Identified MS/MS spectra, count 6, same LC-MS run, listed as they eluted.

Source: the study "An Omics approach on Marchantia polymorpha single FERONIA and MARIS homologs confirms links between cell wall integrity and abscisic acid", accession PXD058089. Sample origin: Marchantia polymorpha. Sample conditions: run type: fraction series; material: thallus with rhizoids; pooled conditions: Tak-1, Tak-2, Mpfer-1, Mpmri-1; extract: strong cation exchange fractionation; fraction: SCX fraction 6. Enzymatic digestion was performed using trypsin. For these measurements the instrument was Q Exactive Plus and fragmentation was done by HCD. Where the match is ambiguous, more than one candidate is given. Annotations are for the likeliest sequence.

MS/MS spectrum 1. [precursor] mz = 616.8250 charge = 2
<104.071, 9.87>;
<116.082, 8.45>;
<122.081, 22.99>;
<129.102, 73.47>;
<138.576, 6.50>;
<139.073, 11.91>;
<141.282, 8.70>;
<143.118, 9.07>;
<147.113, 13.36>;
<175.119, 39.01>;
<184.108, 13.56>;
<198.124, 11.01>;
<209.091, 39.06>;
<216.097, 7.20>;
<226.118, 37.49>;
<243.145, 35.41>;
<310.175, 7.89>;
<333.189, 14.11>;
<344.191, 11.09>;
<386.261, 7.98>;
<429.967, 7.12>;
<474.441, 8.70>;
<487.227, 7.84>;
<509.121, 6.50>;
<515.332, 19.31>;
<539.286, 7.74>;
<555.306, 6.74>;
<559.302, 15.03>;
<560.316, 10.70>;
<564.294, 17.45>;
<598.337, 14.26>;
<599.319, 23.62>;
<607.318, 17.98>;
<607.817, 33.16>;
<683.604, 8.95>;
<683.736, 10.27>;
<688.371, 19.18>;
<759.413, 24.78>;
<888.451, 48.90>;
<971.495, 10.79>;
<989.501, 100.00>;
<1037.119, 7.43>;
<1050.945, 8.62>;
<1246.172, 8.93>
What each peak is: y_1 +R 175.12 | y_3 +SA 333.19 | y_5 +QV 560.32 | y_6 +Q 688.37 | y_7 +A 759.41 | y_8 +E 888.45 | y_9 +T 989.50 | y_10 2+ +K 559.30 | b_2 +NK 243.15 | b_3 +T 344.19 | y_9-H2O 971.50 | b_2-NH3 226.12 | parent-H2O 2+ 607.32 | parent-NH3 2+ 607.82
Likeliest peptide: NKTEAQQVSAR at M+1 (confidence 0.99)
Bonds covered: 8 of 10

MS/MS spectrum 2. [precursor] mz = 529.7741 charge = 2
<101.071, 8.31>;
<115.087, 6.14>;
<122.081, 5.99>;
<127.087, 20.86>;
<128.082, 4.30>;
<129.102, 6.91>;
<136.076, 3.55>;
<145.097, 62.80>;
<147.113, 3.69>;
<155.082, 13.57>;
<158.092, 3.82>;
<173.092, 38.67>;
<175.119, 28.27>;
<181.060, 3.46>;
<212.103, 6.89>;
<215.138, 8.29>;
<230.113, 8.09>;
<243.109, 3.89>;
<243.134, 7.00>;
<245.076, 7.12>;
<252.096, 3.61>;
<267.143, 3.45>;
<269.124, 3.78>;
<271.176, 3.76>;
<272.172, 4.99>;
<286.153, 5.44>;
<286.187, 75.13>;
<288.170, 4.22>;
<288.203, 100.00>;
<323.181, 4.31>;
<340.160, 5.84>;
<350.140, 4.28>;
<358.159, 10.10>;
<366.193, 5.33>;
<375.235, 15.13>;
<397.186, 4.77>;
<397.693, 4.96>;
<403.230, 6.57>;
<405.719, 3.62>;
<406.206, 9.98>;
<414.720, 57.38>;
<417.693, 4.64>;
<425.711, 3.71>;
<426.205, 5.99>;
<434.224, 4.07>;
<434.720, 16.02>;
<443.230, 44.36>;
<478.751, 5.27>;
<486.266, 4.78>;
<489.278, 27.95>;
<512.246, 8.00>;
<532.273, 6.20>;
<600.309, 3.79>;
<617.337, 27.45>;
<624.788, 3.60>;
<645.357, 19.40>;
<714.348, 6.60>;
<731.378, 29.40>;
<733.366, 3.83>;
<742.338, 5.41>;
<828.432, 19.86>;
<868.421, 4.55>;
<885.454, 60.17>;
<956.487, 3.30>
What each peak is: y_1 +R 175.12 | y_2 +L 288.20 | y_3 +S 375.24 | y_4 +N 489.28 | y_5 +Q 617.34 | y_6 +N 731.38 | y_6 2+ 366.19 | y_7 +P 828.43 | y_7 2+ 414.72 | y_8 +G 885.45 | y_8 2+ 443.23 | y_9 +A 956.49 | y_9 2+ 478.75 | b_2 +TA 173.09 | b_3 +G 230.11 | y_1-NH3 158.09 | y_2-NH3 271.18 | y_5-NH3 600.31 | y_6-NH3 714.35 | y_7-NH3 2+ 406.21 | y_8-NH3 868.42 | y_8-H2O 2+ 434.22 | y_8-NH3 2+ 434.72 | b_2-H2O 155.08 | b_3-H2O 212.10 | a_2 145.10 | int NQ 243.11 | int GPN 269.12 | int PNQ 340.16 | int GPNQ 397.19 | Q immonium 101.07
Likeliest peptide: TAGPNQNSLR at M+1 (confidence 0.99)
Bonds covered: 9 of 9 | Protein: Peroxidase (AXG93_3698s1040, A0A176VXC1)

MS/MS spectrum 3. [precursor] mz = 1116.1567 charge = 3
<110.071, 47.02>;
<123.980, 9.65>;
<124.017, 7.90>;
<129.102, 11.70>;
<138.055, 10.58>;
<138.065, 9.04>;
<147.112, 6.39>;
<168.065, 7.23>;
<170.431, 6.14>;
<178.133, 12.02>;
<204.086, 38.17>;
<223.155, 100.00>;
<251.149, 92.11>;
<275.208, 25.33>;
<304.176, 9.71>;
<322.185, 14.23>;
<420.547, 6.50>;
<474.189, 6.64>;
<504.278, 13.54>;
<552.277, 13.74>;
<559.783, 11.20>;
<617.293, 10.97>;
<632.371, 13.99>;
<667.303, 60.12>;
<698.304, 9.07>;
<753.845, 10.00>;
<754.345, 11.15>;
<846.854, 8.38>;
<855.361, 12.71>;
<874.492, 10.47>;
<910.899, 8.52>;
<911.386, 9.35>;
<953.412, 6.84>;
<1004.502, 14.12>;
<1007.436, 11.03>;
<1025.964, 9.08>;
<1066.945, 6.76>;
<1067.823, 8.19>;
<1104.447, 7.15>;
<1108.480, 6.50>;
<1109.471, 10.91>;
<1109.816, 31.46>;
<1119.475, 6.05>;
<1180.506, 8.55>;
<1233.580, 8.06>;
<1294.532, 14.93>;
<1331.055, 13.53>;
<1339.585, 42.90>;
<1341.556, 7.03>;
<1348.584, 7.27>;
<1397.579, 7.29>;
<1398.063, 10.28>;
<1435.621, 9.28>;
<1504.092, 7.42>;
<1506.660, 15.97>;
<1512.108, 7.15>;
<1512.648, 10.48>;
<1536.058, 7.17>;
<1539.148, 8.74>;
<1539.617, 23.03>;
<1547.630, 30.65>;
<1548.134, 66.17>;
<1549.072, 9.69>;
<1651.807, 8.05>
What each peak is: y_1 +K 147.11 | y_2 +K 275.21 | y_4 +ND 504.28 | y_5 +K 632.37 | y_7 +EI 874.49 | y_9 2+ +ED 559.78 | y_10 +D 1233.58 | y_10 2+ 617.29 | y_12 +SD 1435.62 | y_13 2+ +A 753.85 | y_16 2+ +NAE 910.90 | y_18 2+ +TE 1025.96 | y_24 2+ 1339.59 | y_27 2+ +TED 1512.11 | y_28 2+ +A 1547.63 | b_2 +HI 251.15 | b_3 +A 322.19 | b_5 +TE 552.28 | b_6 +D 667.30 | b_9 +PNE 1007.44 | b_10 +T 1108.48 | b_12 +AD 1294.53 | b_13 2+ +T 698.30 | b_16 2+ +ENA 855.36 | y_1-H2O 129.10 | y_24-NH3 2+ 1331.06 | y_28-NH3 2+ 1539.15 | b_3-H2O 304.18 | b_14-H2O 1506.66 | b_16-NH3 2+ 846.85 | b_17-NH3 2+ 911.39 | a_2 223.16 | parent-H2O 3+ 1109.47 | parent-NH3 3+ 1109.82 | H immonium 110.07 | y_13 2+ 13C 754.35 | y_28 2+ 13C 1548.13
Likeliest peptide: HIATEDPNETADTENAEASDDEDEIKNDKK at M+2 (confidence 0.99)
Bonds covered: 19 of 29 | Protein: Endoplasmin homolog (AXG93_4324s1130, A0A176VZX9)

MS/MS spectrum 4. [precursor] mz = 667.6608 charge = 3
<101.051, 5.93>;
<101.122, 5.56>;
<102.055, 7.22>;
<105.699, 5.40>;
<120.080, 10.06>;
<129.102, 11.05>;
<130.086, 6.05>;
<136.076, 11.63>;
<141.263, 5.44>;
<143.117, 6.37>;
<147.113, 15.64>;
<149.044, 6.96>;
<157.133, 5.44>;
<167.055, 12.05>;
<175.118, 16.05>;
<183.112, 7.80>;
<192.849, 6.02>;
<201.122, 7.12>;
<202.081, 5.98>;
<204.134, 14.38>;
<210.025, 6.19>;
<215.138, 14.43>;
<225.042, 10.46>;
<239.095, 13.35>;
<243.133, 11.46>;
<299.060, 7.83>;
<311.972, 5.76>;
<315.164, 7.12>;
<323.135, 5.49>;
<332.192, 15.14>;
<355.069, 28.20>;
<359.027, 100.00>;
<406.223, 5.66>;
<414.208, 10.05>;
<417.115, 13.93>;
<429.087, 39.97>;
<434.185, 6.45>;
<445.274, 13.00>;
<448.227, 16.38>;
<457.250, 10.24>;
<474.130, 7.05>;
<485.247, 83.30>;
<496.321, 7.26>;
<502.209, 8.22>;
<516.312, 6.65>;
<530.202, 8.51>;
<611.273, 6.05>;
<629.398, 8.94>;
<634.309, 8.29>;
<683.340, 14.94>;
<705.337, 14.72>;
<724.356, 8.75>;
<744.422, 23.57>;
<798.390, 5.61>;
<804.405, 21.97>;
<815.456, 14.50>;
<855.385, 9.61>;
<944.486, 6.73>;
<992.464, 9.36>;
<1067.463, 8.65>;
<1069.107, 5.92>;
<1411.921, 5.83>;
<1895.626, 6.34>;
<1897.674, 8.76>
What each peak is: y_1 +K 147.11 | y_3 +NA 332.19 | y_4 +L 445.27 | y_5 +A 516.31 | y_6 +L 629.40 | y_7 +D 744.42 | y_8 +A 815.46 | y_9 +E 944.49 | b_4 414.21 | b_5 +A 485.25 | b_7 +PT 683.34 | b_9 +N(deam)G 855.39 | y_1-H2O 129.10 | y_1-NH3 130.09 | y_2-NH3 201.12 | y_3-NH3 315.16 | a_5 457.25 | E immonium 102.06
Likeliest peptide: RADAAPTN(deam)GSNEADLALNAK at M+1 (confidence 0.85); none of these (confidence 0.15)
Bonds covered: 12 of 19 | Protein: glutathione gamma-glutamylcysteinyltransferase (AXG93_2062s1230, A0A176VFF5)

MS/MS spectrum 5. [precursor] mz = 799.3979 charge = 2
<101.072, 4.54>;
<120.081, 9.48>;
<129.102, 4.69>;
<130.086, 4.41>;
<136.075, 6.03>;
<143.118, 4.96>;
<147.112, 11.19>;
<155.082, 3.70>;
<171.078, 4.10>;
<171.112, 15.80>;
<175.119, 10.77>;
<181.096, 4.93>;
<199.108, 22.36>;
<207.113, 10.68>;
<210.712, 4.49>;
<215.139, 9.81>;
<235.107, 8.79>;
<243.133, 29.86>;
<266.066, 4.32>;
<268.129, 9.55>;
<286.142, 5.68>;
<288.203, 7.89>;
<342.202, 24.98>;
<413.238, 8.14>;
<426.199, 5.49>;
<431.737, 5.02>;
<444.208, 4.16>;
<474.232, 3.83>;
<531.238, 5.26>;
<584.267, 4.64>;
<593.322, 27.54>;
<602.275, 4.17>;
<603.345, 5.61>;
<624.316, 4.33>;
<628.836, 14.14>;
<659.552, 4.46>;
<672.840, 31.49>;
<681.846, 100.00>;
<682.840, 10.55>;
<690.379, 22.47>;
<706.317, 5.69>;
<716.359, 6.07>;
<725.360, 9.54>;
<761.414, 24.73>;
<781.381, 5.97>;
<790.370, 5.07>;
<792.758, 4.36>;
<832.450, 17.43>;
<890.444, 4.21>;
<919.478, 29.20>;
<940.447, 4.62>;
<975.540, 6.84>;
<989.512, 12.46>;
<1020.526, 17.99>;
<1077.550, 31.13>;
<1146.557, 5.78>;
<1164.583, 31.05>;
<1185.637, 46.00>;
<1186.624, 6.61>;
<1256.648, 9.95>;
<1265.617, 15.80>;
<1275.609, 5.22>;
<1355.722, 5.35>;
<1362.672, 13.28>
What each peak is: y_1 +R 175.12 | y_2 +L 288.20 | y_5 +SEV 603.35 | y_6 +S 690.38 | y_7 +A 761.41 | y_8 +A 832.45 | y_9 +S 919.48 | y_10 +T 1020.53 | y_11 +G 1077.55 | y_12 +S 1164.58 | y_13 +T 1265.62 | y_14 +P 1362.67 | y_14 2+ 681.85 | y_15 2+ +S 725.36 | b_2 +FS 235.11 | y_13-H2O 2+ 624.32 | y_14-H2O 2+ 672.84 | y_15-H2O 2+ 716.36 | a_2 207.11 | int PT-CO 171.11 | int PT-H2O 181.10 | int PT 199.11 | int SPT-H2O 268.13 | int SPT 286.14 | int EVL 342.20 | int PTSGT 444.21 | int PTSGTS 531.24 | F immonium 120.08
Likeliest peptide: FSPTSGTSAASSEVLR at M+1 (confidence 0.99)
Bonds covered: 13 of 15

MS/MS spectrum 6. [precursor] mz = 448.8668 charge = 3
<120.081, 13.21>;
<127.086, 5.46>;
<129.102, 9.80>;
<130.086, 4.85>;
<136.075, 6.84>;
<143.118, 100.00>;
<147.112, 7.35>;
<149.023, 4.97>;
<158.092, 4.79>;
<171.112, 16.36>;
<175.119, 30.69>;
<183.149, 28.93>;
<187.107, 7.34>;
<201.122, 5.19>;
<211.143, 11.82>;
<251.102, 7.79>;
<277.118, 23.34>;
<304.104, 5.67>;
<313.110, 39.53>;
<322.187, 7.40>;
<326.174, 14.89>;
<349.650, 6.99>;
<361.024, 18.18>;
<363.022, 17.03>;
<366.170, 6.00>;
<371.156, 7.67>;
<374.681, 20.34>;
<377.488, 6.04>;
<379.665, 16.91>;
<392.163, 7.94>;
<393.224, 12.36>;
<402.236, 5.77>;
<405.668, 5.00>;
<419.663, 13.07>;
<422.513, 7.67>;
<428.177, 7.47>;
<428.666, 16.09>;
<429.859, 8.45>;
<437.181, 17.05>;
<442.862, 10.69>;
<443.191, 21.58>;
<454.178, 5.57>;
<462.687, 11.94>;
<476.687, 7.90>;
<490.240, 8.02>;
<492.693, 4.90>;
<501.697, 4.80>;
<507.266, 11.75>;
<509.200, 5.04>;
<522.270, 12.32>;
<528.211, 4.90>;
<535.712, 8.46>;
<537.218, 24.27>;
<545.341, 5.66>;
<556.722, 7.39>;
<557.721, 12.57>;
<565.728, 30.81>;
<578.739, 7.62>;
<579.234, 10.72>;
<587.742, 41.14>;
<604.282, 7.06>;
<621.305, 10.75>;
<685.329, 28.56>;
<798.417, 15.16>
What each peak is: y_1 +R 175.12 | y_2 +F 322.19 | y_3 +A 393.22 | y_4 +N 507.27 | y_5 +N 621.31 | y_7 2+ +D(ca)V 437.18 | y_8 2+ +E 501.70 | y_9 2+ +A 537.22 | y_10 2+ +T 587.74 | y_10 3+ 392.16 | y_11 3+ +L 429.86 | b_2 +GL 171.11 | y_1-NH3 158.09 | y_4-NH3 490.24 | y_5-NH3 604.28 | y_7-H2O 2+ 428.18 | y_7-NH3 2+ 428.67 | y_8-H2O 2+ 492.69 | y_9-H2O 2+ 528.21 | y_10-H2O 2+ 578.74 | y_10-NH3 2+ 579.23 | a_2 143.12 | parent-H2O 3+ 442.86 | parent-NH3 3+ 443.19 | F immonium 120.08
Likeliest peptide: GLTAEDVNNAFR with a calcium ion in place of two protons (+37.947 Da) (unlocalised) (confidence 0.90)
Protein: Glyceraldehyde-3-phosphate dehydrogenase (AXG93_812s1060, A0A176VZ06)